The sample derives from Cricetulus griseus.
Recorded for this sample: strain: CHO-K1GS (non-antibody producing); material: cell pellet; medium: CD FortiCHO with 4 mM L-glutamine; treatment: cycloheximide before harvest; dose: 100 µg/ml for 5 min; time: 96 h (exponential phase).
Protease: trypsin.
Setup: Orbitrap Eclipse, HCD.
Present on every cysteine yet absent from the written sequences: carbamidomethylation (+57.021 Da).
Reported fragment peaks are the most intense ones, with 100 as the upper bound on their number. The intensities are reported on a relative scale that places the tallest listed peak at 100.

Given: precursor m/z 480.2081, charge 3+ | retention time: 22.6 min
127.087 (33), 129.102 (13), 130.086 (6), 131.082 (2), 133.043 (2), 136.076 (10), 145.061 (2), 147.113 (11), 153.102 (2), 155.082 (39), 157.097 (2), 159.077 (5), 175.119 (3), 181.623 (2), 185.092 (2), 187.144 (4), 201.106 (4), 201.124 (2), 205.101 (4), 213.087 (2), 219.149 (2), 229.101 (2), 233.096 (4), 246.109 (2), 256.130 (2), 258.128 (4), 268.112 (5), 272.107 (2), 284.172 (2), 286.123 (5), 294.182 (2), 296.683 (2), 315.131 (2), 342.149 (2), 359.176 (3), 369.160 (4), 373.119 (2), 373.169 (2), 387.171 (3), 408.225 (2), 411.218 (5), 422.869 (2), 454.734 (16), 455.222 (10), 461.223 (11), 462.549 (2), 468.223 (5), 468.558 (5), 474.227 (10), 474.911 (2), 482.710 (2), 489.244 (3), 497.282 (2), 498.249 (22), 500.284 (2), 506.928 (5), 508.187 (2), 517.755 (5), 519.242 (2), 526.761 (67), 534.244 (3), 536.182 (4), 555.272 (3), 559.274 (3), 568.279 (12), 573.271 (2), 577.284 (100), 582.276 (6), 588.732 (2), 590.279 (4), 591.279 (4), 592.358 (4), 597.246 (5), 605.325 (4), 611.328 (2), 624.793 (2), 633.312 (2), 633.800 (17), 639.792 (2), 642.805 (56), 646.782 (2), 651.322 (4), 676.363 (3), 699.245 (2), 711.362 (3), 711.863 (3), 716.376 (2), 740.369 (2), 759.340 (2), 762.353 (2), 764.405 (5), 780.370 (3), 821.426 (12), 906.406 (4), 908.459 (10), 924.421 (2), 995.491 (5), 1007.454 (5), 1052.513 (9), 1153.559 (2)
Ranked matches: {"CPDYYENNVHK": "good"}
Mods: only the fixed ones
Chemical formula: C62H87N17O21S
Calculated mass: 1437.5983 Da
Error: +2.9 ppm
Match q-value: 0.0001
Precursor neutral mass: 1437.602 Da
Order not shown by the fragments: P2-D3, N8-V9
Peaks accounted for: 129.102 y1-H2O, 130.086 y1-NH3, 133.043 a1, 136.076 Y immonium, 147.113 y1, 284.172 y2, 373.119 b3, 497.282 y4, 508.187 a4, 536.182 b4, 611.328 y5, 639.792 y10++, 699.245 b5, 740.369 y6
Probably mixed in: HQNATVLAGTSNVK, 3+, precursor 480.59. Ions: 605.325 y6, 651.322 b6, 676.363 y7, 764.405 b7